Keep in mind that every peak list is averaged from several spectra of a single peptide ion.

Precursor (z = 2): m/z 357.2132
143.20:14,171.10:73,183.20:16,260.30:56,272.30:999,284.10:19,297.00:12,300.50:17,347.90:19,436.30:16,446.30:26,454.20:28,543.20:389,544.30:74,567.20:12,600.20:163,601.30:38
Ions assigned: 171.10 = b2 | 260.30 = y2 | 272.30 = y5 2+ | 446.30 = y4 | 454.20 = b5 | 543.20 = y5 | 544.30 = y5 isotope | 600.20 = y6 | 601.30 = y6 isotope
First choice: LGPGELK (0.99)
PTMs: none; Elemental formula: C32H56N8O10; Calculated monoisotopic mass: 712.4119 Da; Matched intensity: 94%; Protein: Ribonuclease 3 (rnc, P0A7Y0); Species: Escherichia coli; Stretches of unproven order: G4-E5, L6-K7

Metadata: Taxonomy: Escherichia coli. Fragmentation technique: CID. Low-resolution MS/MS; allow 0.5 m/z on fragment masses.